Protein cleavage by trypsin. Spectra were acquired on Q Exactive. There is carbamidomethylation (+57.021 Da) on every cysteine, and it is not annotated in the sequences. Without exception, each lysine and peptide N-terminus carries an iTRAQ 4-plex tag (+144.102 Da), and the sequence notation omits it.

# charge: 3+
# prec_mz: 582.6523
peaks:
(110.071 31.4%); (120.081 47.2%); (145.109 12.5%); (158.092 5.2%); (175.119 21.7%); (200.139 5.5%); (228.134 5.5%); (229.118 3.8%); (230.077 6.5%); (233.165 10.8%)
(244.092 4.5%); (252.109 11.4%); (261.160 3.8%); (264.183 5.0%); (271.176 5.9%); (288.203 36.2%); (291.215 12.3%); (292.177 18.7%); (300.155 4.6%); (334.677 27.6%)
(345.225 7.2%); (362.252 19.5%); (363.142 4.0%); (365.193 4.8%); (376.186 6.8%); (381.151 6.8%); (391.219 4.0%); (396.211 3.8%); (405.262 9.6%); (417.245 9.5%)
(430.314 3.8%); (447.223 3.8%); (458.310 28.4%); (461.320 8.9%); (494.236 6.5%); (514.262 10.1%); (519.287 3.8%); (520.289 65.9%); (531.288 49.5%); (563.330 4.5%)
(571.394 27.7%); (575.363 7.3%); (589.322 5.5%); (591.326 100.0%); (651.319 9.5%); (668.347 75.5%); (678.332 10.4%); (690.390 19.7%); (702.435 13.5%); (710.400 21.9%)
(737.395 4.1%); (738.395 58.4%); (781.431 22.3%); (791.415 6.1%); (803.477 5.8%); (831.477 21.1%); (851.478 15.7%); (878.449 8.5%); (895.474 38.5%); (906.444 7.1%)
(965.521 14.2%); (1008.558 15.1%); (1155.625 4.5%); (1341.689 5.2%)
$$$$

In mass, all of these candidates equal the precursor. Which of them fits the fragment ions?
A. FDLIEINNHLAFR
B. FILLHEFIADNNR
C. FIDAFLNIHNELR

C

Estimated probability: 0.99
Ions assigned: imm(H) 110.071 | imm(F) 120.081 | cleaved tag 145.109 | y1-NH3 158.092 | y1 175.119 | int(LN-CO) 200.139 | int(LN) 228.134 | int(ID) 229.118 | int(FL-CO) 233.165 | int(NE) 244.092 | int(HN) 252.109 | int(FL) 261.160 | a1 264.183 | y2-NH3 271.176 | y2 288.203 | b1 292.177 | int(IDA) 300.155 | y5(2+) 334.677 | int(HNE-H2O) 363.142 | int(NIH) 365.193 | int(HNE) 381.151 | y6(2+) 391.219 | b2 405.262 | y3 417.245 | int(IDAF) 447.223 | int(IHNE) 494.236 | y4-NH3 514.262 | b3 520.289 | y4 531.288 | a4 563.330 | b4 591.326 | y5-NH3 651.319 | y5 668.347 | a5 710.400 | b5 738.395 | y6 781.431 | b6 851.478 | y7-NH3 878.449 | y7 895.474 | b7 965.521 | y8 1008.558 | y9 1155.625 | y11 1341.689